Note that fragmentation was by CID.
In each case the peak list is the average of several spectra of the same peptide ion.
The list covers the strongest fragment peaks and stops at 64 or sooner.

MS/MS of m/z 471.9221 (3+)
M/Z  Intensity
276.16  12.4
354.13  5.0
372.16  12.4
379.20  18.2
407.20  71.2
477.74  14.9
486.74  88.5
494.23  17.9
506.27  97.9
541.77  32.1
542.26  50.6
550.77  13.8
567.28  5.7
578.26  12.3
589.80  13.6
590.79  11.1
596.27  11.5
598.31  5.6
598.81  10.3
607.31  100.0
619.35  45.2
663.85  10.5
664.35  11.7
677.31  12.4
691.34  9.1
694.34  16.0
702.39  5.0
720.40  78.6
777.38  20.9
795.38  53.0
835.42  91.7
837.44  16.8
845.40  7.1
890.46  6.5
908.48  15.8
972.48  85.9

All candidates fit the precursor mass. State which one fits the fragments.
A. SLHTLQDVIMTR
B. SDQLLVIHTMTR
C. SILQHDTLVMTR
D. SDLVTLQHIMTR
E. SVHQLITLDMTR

SILQHDTLVMTR (C). Matching b and y ions: 6 for A, 3 for B, 14 for C, 3 for D and 3 for E.

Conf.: almost certain, 99%
Peak assignments:
| m/z | ion |
|---|---|
| 276.16 | y2 |
| 354.13 | int HDT |
| 379.20 | int LQH |
| 407.20 | y3 |
| 477.74 | y8-H2O^2+ |
| 486.74 | y8^2+ |
| 494.23 | int LQHD |
| 506.27 | y4 |
| 541.77 | y9-H2O^2+ |
| 542.26 | y9-NH3^2+ |
| 550.77 | y9^2+ |
| 598.31 | y10-H2O^2+ |
| 607.31 | y10^2+ |
| 619.35 | y5 |
| 663.85 | y11^2+ |
| 664.35 | y11^2+ M+1 |
| 677.31 | b6-NH3 |
| 694.34 | b6 |
| 702.39 | y6-H2O |
| 720.40 | y6 |
| 777.38 | b7-H2O |
| 795.38 | b7 |
| 835.42 | y7 |
| 890.46 | b8-H2O |
| 908.48 | b8 |
| 972.48 | y8 |